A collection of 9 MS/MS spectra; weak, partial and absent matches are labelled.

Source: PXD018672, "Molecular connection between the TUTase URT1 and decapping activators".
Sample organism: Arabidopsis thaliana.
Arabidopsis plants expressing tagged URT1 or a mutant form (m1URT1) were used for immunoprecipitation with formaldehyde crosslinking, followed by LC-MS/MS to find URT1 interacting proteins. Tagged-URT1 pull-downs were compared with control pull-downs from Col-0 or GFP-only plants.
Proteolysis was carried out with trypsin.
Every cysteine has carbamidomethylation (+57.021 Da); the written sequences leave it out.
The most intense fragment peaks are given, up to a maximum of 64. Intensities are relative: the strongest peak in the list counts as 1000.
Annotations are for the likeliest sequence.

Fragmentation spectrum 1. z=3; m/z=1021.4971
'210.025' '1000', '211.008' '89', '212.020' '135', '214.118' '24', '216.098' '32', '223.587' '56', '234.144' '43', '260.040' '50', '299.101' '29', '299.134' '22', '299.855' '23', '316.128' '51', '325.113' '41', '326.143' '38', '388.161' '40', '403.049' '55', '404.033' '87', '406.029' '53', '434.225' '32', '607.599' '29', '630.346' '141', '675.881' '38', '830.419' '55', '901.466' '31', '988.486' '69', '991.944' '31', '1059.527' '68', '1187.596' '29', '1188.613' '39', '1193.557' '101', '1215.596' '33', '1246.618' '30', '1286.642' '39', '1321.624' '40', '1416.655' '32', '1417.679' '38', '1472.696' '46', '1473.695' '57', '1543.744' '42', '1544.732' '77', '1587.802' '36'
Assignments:
m/z 234.144: y2+ +SK
m/z 434.225: y4+ +AE
m/z 630.346: y6+ +PV
m/z 830.419: y8+ +AE
m/z 901.466: y9+ +A
m/z 988.486: y10+ +S
m/z 1059.527: y11+ +A
m/z 1187.596: y13+ +GA
m/z 1472.696: y18+
m/z 1543.744: y19+ +A
m/z 1215.596: b13+
m/z 1286.642: b14+ +A
m/z 1417.679: b15+ +M
m/z 1587.802: b17+ +VA
m/z 299.134: internal SGGP
m/z 1473.695: y18+ M+1
What it could be:
1) EKMSALSSGGPAVAMVAGGGGGGAASAAEPVAESK with an M+3 precursor - 0.90
From protein: Large ribosomal subunit protein P2x (RPP2C, Q9LH85)
Species: Arabidopsis thaliana

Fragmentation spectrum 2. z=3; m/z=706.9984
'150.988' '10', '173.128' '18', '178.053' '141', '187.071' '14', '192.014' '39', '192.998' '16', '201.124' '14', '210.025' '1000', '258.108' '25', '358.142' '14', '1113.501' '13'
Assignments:
m/z 187.071: b2+ +AD
m/z 258.108: b3+ +A
What it could be:
1) ADAAGTTSDLYMAYKGPEEK with an M+1 precursor - 0.30
2) something else - 0.70

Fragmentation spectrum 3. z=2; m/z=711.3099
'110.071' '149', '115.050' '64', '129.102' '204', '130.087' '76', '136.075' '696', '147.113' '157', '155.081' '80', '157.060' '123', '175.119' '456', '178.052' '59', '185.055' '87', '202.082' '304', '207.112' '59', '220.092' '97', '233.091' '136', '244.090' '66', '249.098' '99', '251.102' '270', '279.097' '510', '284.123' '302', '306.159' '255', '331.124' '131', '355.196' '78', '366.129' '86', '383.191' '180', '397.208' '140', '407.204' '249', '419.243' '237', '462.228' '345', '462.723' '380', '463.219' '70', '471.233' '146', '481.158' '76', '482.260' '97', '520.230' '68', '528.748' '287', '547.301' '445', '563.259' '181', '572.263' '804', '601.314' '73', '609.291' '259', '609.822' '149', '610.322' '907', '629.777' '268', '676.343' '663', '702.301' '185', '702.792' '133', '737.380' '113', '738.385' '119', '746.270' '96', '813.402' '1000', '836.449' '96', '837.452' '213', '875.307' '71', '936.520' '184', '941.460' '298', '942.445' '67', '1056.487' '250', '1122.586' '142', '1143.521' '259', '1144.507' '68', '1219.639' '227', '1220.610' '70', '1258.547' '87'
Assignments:
m/z 175.119: y1+ +R
m/z 306.159: y2+ +M
m/z 419.243: y3+ +L
m/z 547.301: y4+ +Q
m/z 676.343: y5+ +E
m/z 813.402: y6+ +H
m/z 407.204: y6++
m/z 941.460: y7+ +Q
m/z 471.233: y7++
m/z 1056.487: y8+ +N[+0.9840]
m/z 528.748: y8++
m/z 1143.521: y9+ +S
m/z 572.263: y9++
m/z 1258.547: y10+ +D
m/z 629.777: y10++
m/z 279.097: b2+ +YD
m/z 366.129: b3+ +S
m/z 481.158: b4+ +N[+0.9840]
m/z 746.270: b6+ +QH
m/z 875.307: b7+ +E
m/z 462.228: y7-H2O++
m/z 462.723: y7-NH3++
m/z 520.230: y8-NH3++
m/z 563.259: y9-H2O++
m/z 251.102: a2+
m/z 702.301: precursor-H2O++
m/z 702.792: precursor-NH3++
m/z 244.090: internal N[+0.9840]Q
m/z 331.124: internal SN[+0.9840]Q
m/z 110.071: Imm-H
m/z 136.075: Imm-Y
What it could be:
1) YDSN[+0.9840]QHEQLMR - 0.99

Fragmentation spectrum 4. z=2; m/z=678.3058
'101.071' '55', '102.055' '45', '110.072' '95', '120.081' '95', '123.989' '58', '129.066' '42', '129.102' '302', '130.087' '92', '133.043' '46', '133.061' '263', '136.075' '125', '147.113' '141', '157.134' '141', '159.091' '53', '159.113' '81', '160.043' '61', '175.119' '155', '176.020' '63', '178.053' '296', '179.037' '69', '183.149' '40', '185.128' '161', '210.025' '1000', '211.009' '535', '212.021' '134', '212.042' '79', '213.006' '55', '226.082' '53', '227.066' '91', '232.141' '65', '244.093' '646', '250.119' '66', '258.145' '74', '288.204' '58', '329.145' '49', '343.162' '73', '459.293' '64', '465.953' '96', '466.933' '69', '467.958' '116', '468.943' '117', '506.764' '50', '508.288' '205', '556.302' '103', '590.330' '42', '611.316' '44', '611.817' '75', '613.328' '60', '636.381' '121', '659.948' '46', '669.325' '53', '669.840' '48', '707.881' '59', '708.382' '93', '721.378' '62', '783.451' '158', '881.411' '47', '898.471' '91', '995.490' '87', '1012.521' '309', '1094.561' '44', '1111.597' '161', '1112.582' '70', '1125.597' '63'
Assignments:
m/z 147.113: y1+ +K
m/z 459.293: y4+ +ALQ
m/z 590.330: y5+ +M
m/z 721.378: y6+ +M
m/z 881.411: y7+ +C
m/z 185.128: b2+ +LA
m/z 129.102: y1-H2O+
m/z 130.087: y1-NH3+
m/z 258.145: y2-NH3+
m/z 157.134: a2+
m/z 101.071: Imm-Q
m/z 102.055: Imm-E
m/z 133.043: Imm-C(cam)
What it could be:
1) LAECCMMALQK with an M+1 precursor - 0.90

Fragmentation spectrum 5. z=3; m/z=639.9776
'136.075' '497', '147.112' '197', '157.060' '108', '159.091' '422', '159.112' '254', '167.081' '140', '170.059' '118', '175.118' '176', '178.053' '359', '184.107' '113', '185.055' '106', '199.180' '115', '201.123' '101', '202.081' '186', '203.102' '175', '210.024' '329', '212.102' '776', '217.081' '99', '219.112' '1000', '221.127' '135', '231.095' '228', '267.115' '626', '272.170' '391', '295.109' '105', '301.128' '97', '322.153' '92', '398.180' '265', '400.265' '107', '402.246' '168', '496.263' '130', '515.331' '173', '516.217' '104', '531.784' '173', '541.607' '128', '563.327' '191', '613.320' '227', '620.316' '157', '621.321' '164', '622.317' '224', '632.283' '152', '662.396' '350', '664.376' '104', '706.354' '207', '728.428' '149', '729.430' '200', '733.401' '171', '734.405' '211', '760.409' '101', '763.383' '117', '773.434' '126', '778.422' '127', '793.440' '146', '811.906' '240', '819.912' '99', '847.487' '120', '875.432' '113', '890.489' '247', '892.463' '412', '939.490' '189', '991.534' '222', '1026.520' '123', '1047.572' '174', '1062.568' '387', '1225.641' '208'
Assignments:
m/z 175.118: y1+ +R
m/z 272.170: y2+ +P
m/z 400.265: y3+ +K
m/z 563.327: y4+ +Y
m/z 664.376: y5+ +T
m/z 778.422: y6+ +N
m/z 892.463: y7+ +N
m/z 991.534: y8+ +V
m/z 496.263: y8++
m/z 1062.568: y9+ +A
m/z 531.784: y9++
m/z 1225.641: y10+ +Y
m/z 613.320: y10++
m/z 706.354: y11++ +W
m/z 763.383: y12++ +N
m/z 811.906: y13++ +P
m/z 541.607: y13+++
m/z 295.109: b2+ +YM
m/z 760.409: y6-H2O+
m/z 875.432: y7-NH3+
m/z 267.115: a2+
m/z 398.180: internal PNW
m/z 632.283: internal PNWYA
m/z 136.075: Imm-Y
m/z 159.091: Imm-W
What it could be:
1) YMPNWYAVNNTYKPR with an M+1 precursor - 0.99

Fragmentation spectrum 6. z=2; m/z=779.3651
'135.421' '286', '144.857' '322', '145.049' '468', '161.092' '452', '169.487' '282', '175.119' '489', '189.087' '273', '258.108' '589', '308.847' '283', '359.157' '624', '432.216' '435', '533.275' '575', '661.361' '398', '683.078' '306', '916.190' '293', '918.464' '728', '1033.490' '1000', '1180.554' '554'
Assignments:
m/z 175.119: y1+ +R
m/z 432.216: y3+ +QE
m/z 661.361: y5+ +KT
m/z 918.464: y7+ +QE
m/z 1033.490: y8+ +D
m/z 1180.554: y9+ +F
m/z 189.087: b2+ +ST
m/z 258.108: b3-H2O+
m/z 359.157: b4-H2O+
m/z 161.092: a2+
What it could be:
1) STSTFDQEKTQER with an M+1 precursor - 0.99
From protein: Chaperonin CPN60-like 2, mitochondrial (At3g13860, Q93ZM7)
Species: Arabidopsis thaliana

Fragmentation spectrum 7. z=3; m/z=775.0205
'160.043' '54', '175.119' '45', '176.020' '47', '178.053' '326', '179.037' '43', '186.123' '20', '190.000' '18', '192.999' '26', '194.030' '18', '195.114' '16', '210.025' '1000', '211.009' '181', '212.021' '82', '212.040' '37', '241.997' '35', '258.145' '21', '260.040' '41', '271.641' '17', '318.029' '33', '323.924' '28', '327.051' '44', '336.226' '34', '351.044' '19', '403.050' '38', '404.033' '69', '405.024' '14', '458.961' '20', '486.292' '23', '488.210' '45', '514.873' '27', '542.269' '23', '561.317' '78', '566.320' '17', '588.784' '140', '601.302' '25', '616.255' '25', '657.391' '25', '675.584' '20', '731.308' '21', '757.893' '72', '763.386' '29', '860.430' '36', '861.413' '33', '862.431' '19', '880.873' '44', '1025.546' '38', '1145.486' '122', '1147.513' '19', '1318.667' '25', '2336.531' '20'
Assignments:
m/z 175.119: y1+ +R
m/z 561.317: y4+ +LCL
m/z 763.386: y6+ +SD
m/z 860.430: y7+ +P
m/z 588.784: y9++ +CR
m/z 488.210: b4+
m/z 601.302: b5+ +I
m/z 1145.486: b10+
m/z 731.308: b12++ +CR
m/z 880.873: b15++ +PSD
What it could be:
1) RSEDIMSNPDCRPSDLCLR with an M+2 precursor - 0.90

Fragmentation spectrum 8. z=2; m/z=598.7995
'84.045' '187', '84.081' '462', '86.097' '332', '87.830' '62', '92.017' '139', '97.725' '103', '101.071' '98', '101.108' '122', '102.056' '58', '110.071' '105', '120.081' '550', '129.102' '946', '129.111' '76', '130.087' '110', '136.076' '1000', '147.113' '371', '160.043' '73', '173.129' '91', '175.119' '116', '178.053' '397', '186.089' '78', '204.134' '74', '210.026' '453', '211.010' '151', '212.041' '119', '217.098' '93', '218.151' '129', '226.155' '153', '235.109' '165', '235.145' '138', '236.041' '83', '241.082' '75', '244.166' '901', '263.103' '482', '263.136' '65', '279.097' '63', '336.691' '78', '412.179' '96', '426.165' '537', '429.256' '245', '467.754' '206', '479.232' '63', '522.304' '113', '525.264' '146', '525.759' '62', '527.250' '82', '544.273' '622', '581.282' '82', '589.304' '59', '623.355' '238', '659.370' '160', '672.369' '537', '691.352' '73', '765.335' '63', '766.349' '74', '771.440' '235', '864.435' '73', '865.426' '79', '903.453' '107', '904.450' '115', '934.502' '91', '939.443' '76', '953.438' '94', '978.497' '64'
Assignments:
m/z 147.113: y1+ +K
m/z 244.166: y2+ +P
m/z 544.273: y5+ +N[+0.9840]GQ
m/z 672.369: y6+ +K
m/z 336.691: y6++
m/z 771.440: y7+ +V
m/z 934.502: y8+ +Y
m/z 467.754: y8++
m/z 525.264: y9++ +D
m/z 263.103: b2+ +FD
m/z 426.165: b3+ +Y
m/z 953.438: b8+
m/z 129.102: y1-H2O+
m/z 130.087: y1-NH3+
m/z 226.155: y2-H2O+
m/z 527.250: y5-NH3+
m/z 235.109: a2+
m/z 186.089: internal GQ
m/z 279.097: internal DY
m/z 84.045: Imm-Q-NH3
m/z 84.081: Imm-K-NH3
m/z 101.071: Imm-Q
m/z 101.108: Imm-K
m/z 120.081: Imm-F
m/z 136.076: Imm-Y
What it could be:
1) FDYVKN[+0.9840]GQPK - 0.80
2) FDYVKNGQ[+0.9840]PK - 0.10
The fragments leave the site open.

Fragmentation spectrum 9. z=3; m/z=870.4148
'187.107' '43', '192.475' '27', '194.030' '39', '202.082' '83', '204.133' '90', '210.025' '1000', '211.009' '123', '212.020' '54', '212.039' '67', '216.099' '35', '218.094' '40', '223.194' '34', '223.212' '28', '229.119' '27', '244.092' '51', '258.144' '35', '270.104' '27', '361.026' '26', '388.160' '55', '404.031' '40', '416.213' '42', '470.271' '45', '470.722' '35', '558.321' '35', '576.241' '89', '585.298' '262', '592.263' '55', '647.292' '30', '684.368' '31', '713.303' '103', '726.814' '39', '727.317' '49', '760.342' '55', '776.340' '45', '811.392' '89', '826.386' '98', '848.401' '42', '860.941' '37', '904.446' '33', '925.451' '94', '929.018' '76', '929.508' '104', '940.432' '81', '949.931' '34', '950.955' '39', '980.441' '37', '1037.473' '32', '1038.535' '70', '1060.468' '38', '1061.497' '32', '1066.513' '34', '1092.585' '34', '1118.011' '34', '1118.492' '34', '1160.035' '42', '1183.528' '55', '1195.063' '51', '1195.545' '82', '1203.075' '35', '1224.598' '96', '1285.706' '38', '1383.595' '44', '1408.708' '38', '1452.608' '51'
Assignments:
m/z 204.133: y2+ +GK
m/z 416.213: y4+ +PD
m/z 576.241: y5+ +C
m/z 713.303: y6+ +H
m/z 826.386: y7+ +L
m/z 925.451: y8+ +V
m/z 1038.535: y9+ +L
m/z 470.271: b4+
m/z 585.298: b5+ +D
m/z 811.392: b7+ +PE
m/z 940.432: b8+ +E
m/z 470.722: b8++
m/z 1183.528: b10+ +QD
m/z 592.263: b10++
m/z 1383.595: b12+ +AE
m/z 187.107: y2-NH3+
m/z 1060.468: y19-H2O++
m/z 1452.608: b13-H2O+
m/z 726.814: b13-H2O++
m/z 776.340: b14-H2O++
m/z 727.317: b13-H2O++ M+1
What it could be:
1) RIAEDPEEQDAESVLVLHCPDGK with an M+2 precursor - 0.99